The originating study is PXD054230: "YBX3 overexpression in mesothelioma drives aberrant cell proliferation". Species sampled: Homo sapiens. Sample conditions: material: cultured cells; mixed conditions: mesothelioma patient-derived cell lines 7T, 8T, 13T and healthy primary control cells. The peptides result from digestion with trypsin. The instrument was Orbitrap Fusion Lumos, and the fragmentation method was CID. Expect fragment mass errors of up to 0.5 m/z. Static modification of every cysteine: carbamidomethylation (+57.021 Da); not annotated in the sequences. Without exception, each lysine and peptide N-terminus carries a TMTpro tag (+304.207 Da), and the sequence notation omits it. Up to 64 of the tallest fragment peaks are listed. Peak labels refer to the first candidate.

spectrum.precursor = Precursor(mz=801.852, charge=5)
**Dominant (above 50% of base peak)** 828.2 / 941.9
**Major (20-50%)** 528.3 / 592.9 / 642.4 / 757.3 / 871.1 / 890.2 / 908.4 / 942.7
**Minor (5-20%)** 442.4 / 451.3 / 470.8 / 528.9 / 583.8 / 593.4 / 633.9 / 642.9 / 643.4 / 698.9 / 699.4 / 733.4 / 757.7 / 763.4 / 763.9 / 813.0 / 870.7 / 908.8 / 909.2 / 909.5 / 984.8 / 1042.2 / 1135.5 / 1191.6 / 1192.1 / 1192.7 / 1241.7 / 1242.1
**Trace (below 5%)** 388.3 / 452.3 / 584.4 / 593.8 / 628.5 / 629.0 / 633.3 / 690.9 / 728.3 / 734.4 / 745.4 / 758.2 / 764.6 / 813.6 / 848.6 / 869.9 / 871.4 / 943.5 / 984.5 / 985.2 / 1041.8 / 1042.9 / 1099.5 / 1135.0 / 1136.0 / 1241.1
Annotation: 451.3: y1, 442.4: y2++, 528.3: y4++, 642.4: y6++, 698.9: y7++, 813.0: y9++, 828.2: b10++, 941.9: b12++, 1135.5: b16++, 763.4: b9++ or y8++, 452.3: y1 iso1
Match: SGFEPASLKEEVGEEAIVELVENGKK
Estimated confidence: confident, 98%
Next best: none found
Formula: C154[13C]28H298N34[15N]8O56 | Theoretical neutral mass: 4004.2464 Da | Explained intensity: 37% | Organism: Homo sapiens | Order not shown by the fragments: S1-E10, E11-V12, G13-A16, V18-E19, V21-E22, N23-G24